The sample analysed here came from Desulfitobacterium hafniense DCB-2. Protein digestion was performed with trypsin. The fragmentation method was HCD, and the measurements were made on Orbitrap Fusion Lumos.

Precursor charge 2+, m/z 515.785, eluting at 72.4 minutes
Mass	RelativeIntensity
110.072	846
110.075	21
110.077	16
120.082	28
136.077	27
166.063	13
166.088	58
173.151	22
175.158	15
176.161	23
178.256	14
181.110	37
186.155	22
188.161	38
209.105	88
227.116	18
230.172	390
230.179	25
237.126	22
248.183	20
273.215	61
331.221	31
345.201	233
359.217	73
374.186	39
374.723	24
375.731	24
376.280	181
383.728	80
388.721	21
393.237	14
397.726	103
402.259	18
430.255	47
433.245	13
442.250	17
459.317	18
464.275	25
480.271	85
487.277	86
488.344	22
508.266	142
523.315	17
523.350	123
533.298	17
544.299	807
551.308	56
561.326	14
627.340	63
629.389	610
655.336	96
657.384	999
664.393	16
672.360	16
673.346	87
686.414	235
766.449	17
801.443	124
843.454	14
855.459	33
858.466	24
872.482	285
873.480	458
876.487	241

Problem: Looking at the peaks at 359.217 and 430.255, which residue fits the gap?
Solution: The match is alanine (A): gap 71.038, residue mass 71.037.

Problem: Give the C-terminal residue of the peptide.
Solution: Phenylalanine, F.

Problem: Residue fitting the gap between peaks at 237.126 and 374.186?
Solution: Gap 137.060: histidine (H), residue mass 137.059.

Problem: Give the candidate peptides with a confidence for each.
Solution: [TMT6plex]-EAGGLHAF
ID confidence: confident, 98%
Other candidates: none

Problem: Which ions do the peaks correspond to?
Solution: 166.09 = y1, 237.13 = y2, 374.19 = y3, 672.36 = y7, 359.22 = b1, 430.26 = b2, 487.28 = b3, 544.30 = b4, 657.38 = b5, 397.73 = b6++, 433.25 = b7++, 388.72 = b6-H2O++, 331.22 = a1, 402.26 = a2, 629.39 = a5, 181.11 = internal HA-CO, 209.11 = internal HA, 110.07 = immonium H, 120.08 = immonium F, 230.17 = intact tag

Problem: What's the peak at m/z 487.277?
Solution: It is b3 at m/z 487.277: the first 3 residues (EAG), charge 1+.

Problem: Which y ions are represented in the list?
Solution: y1, y2, y3 and y7.